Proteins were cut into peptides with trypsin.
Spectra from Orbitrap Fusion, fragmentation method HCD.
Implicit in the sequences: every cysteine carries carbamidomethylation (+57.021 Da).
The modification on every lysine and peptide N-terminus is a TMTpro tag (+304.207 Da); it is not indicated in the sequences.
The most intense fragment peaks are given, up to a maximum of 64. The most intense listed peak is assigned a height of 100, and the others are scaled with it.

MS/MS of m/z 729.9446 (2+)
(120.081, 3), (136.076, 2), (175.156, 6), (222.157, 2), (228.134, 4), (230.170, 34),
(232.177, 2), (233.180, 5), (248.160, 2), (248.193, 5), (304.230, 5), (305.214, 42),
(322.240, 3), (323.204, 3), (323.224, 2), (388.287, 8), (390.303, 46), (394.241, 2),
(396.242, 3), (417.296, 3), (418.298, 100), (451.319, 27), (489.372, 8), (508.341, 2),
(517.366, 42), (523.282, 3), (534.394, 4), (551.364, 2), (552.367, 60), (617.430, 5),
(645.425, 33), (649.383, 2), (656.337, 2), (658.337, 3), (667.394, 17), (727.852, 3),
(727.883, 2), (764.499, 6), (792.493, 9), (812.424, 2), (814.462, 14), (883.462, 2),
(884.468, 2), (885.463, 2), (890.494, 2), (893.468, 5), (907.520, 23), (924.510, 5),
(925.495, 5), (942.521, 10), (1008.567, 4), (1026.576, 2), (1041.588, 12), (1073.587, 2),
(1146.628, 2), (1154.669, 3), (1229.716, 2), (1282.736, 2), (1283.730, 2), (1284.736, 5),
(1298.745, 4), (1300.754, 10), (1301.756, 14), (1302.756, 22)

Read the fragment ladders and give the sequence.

A neutral mass of 1457.875 Da follows from the precursor at m/z 729.9446 with charge 2+.

Reading the y ions from the C-terminus, with water plus a proton (19.018) as the start:
y1 451.319: +432.301 = K(+304.21)
y2 552.367: +101.048 = T
y3 667.394: +115.027 = D
y4 814.462: +147.068 = F
y5 942.521: +128.059 = Q
y6 1041.588: +99.067 = V
How far from the last y ion to MH+? 417.29 = L/I with the terminal +304.21

b series, N-terminal end first, starting from the mass of a proton (1.007):
b1 418.298: +417.291 = L/I with the terminal +304.21
b2 517.366: +99.068 = V
b3 645.425: +128.059 = Q
b4 792.493: +147.068 = F
b5 907.520: +115.027 = D
b6 1008.567: +101.047 = T
Taking water and the last b ion from MH+ leaves 432.30 = K(+304.21)

LVQFDTK, calculated mass 1457.874 Da, is the peptide that was matched. The steps do not tell L from I, so the letters chosen there are not shown by the ladders.

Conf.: 0.99
Fragment ions:
| m/z | ion |
|---|---|
| 120.081 | imm. F |
| 228.134 | VQ internal |
| 305.214 | whole tag |
| 390.303 | a1+ |
| 418.298 | b1+ |
| 451.319 | y1+ |
| 489.372 | a2+ |
| 517.366 | b2+ |
| 552.367 | y2+ |
| 617.430 | a3+ |
| 645.425 | b3+ |
| 649.383 | y3-H2O+ |
| 667.394 | y3+ |
| 764.499 | a4+ |
| 792.493 | b4+ |
| 814.462 | y4+ |
| 890.494 | b5-NH3+ |
| 907.520 | b5+ |
| 924.510 | y5-H2O+ |
| 925.495 | y5-NH3+ |
| 942.521 | y5+ |
| 1008.567 | b6+ |
| 1041.588 | y6+ |